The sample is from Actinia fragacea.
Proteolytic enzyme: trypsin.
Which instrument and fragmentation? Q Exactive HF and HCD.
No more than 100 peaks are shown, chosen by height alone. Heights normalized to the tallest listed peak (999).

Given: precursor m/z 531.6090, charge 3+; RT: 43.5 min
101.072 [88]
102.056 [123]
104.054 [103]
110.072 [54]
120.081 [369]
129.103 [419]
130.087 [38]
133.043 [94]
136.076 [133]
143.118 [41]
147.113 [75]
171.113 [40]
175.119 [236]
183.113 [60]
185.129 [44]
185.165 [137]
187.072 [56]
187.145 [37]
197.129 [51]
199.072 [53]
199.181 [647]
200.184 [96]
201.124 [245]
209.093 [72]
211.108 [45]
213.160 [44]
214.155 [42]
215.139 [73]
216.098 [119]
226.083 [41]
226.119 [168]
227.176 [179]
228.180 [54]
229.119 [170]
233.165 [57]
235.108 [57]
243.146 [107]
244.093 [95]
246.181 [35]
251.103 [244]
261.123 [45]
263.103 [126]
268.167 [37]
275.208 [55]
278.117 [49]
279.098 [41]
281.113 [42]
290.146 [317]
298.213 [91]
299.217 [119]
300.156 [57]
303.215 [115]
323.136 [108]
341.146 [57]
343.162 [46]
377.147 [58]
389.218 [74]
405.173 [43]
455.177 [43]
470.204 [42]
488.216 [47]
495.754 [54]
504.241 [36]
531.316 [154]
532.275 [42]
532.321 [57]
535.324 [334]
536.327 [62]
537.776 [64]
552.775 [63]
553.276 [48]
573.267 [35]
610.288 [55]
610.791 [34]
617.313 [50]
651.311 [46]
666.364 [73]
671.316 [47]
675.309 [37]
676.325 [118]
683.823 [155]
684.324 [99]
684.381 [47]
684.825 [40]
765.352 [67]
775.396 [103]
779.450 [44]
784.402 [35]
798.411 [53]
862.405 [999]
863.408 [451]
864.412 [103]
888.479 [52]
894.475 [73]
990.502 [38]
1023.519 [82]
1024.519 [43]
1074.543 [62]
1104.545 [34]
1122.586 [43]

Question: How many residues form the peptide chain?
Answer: 13 residues in total.

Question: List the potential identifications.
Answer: IIFDNKPNFVDDR
Estimated probability: 99%

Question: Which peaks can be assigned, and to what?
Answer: 175.119 is y1 | 290.146 is y2 | 405.173 is y3 | 504.241 is y4 | 651.311 is y5 | 765.352 is y6 | 862.405 is y7 | 990.502 is y8 | 495.754 is y8++ | 1104.545 is y9 | 552.775 is y9++ | 610.288 is y10++ | 683.823 is y11++ | 227.176 is b2 | 675.309 is y11-NH3++ | 199.181 is a2 | 377.147 is int. FDN | 573.267 is int. PNFVD | 120.081 is imm(F) | 200.184 is a2 M+1 | 228.180 is b2 M+1 | 553.276 is y9++ M+1 | 610.791 is y10++ M+1 | 684.324 is y11++ M+1 | 684.825 is y11++ M+2 | 863.408 is y7 M+1 | 864.412 is y7 M+2

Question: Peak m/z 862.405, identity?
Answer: At m/z 862.405: y7, corresponding to the last 7 residues (PNFVDDR), charge 1+.

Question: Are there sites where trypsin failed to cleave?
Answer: Zero.

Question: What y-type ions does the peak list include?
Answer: y1, y2, y3, y4, y5, y6, y7, y8, y9, y10 and y11.

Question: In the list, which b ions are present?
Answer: b2.